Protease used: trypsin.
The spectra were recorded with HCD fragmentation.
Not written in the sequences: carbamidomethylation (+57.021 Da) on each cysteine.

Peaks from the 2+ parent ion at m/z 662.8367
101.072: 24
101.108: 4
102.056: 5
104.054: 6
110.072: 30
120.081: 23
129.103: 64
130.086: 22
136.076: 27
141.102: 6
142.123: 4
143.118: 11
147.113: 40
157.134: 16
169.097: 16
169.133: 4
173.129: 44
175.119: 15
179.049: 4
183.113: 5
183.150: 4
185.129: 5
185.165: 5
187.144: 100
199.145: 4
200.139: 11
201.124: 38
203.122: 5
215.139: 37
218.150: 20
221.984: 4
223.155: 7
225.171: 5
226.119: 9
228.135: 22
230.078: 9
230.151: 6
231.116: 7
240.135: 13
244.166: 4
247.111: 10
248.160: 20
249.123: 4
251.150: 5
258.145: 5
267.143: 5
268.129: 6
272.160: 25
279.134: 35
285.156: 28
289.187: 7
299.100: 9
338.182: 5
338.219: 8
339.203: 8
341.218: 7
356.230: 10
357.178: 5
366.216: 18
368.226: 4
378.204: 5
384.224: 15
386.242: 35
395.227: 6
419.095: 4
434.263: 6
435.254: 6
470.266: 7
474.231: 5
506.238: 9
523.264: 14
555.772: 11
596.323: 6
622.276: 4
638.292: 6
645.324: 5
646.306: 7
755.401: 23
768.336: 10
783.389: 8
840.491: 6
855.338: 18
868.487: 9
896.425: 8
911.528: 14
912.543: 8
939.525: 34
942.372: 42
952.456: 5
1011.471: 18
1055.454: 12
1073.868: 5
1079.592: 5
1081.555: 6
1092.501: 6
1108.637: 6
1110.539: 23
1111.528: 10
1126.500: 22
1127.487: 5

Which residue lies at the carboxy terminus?
K, lysine.

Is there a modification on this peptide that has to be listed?
No, nothing to report.

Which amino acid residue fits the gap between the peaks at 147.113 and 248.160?
A difference of 101.047 is observed; it matches threonine (T), residue mass 101.048.

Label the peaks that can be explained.
147.11 [y1 +K], 248.16 [y2 +T], 395.23 [y3 +F], 768.34 [y6 +DEE], 896.43 [y7 +K], 1011.47 [y8 +D], 506.24 [y8^2+], 1110.54 [y9 +V], 555.77 [y9^2+], 215.14 [b2 +TI], 129.10 [y1-H2O], 130.09 [y1-NH3], 230.15 [y2-H2O], 378.20 [y3-NH3], 1092.50 [y9-H2O], 783.39 [b7-H2O], 187.14 [a2], 101.11 [immonium K], 102.06 [immonium E], 120.08 [immonium F]

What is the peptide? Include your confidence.
TIVDKDEEFTK
Posterior probability: 99%

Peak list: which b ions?
b2.

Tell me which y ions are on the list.
y1, y2, y3, y6, y7, y8 and y9.

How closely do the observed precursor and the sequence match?
With a calculated m/z of 662.8352, the error comes to +2.3 ppm.